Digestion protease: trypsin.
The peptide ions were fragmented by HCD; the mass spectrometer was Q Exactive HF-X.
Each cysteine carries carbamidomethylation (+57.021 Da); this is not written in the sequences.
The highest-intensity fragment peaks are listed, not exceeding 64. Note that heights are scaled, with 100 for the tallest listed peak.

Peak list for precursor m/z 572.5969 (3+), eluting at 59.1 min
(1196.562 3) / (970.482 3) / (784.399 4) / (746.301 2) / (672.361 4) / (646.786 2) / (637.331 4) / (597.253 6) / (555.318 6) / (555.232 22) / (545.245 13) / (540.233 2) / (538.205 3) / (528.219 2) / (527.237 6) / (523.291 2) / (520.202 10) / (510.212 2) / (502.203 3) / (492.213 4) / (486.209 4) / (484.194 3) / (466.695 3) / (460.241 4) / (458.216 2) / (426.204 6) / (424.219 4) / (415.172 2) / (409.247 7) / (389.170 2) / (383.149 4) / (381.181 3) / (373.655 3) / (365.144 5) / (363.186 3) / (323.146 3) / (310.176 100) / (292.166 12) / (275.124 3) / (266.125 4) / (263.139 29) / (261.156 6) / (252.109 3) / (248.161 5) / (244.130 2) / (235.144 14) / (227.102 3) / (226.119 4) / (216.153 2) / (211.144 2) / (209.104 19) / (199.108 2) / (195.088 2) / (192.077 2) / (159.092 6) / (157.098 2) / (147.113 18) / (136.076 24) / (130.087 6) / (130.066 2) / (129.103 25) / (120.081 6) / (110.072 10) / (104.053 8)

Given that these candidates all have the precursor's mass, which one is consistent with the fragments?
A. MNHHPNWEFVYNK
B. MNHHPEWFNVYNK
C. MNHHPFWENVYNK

Option B. Count of matched b and y ions: 10 for A, 17 for B and 12 for C.

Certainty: 99%
Annotated peaks:
129.103 y1-H2O
136.076 imm. Y
147.113 y1
520.202 b4
110.072 imm. H
104.053 imm. M
261.156 y2
597.253 b9^2
159.092 imm. W
130.087 y1-NH3
120.081 imm. F
365.144 b3-H2O
424.219 y3
637.331 y5
492.213 a4
784.399 y6
383.149 b3
502.203 b4-H2O
970.482 y7
373.655 b6^2
466.695 b7^2
1196.562 y9
192.077 b3^2
523.291 y4
389.170 int. NHH
244.130 y2-NH3
746.301 b6
646.786 b10^2
540.233 b8^2